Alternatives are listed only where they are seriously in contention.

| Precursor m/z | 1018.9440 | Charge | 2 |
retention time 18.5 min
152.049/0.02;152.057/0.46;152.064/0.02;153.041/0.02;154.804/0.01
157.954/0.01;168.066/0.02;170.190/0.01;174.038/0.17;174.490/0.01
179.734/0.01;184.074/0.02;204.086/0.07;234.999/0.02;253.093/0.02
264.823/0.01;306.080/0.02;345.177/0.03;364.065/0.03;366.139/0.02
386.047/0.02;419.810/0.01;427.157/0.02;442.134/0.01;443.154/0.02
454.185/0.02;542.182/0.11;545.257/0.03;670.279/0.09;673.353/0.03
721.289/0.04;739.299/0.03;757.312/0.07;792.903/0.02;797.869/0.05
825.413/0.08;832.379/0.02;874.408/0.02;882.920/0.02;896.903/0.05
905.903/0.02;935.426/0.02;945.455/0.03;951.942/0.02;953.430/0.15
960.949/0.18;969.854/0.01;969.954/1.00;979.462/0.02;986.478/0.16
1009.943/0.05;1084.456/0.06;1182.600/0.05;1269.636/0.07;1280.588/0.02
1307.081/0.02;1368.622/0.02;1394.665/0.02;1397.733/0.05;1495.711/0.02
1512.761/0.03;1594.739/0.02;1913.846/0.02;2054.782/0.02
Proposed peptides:
- SSDHDKSPVPSEKAES[Phospho]EK, probability 0.99
Modifications: phosphorylation on S16 | Intensity explained: 63% | Bond coverage: 8 of 17 | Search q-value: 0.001 | Protein match: Neurofilament protein (NF220, Q25388) | Residues: 915-932 | Measured neutral mass: 2035.873 Da
Peak annotations: internal-DH at 253.093; y3-H3PO4 at 345.177; b4 at 427.157; y3 at 443.154; b5 at 542.182; y5-H3PO4 at 545.257; b6 at 670.279; y6-H3PO4 at 673.353; b7-H2O at 739.299; b7 at 757.312; b15++ at 797.869; y15-H3PO4++ at 825.413; b16-H3PO4++ at 832.379; y15++ at 874.408; y16-H3PO4++ at 882.920; b17-H3PO4++ at 896.903; b9-H2O at 935.426; b9 at 953.430; p-H3PO4++ at 969.954; y9-H3PO4 at 986.478; p-H2O++ at 1009.943; y9 at 1084.456; y11-H3PO4 at 1182.600; y12-H3PO4 at 1269.636; y11 at 1280.588; b13 at 1394.665; y13-H3PO4 at 1397.733; y13 at 1495.711; y14-H3PO4 at 1512.761; b15 at 1594.739

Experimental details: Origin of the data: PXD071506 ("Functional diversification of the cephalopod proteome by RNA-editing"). The study covers Homo sapiens and Doryteuthis pealeii. The study examines how extensive ADAR-mediated RNA editing (protein recoding) in the squid Doryteuthis pealeii reshapes the proteome, covering protein abundance, stability, subcellular localization, post-translational modifications and enzyme activity. It uses multi-protease abundance proteomics, phosphoproteomics and solvent-shift assays, with follow-up functional work on edited variants of the E3 ligase MARCHF5. Proteins were subjected to digestion with trypsin. Which instrument and fragmentation? Orbitrap Exploris 480 and HCD.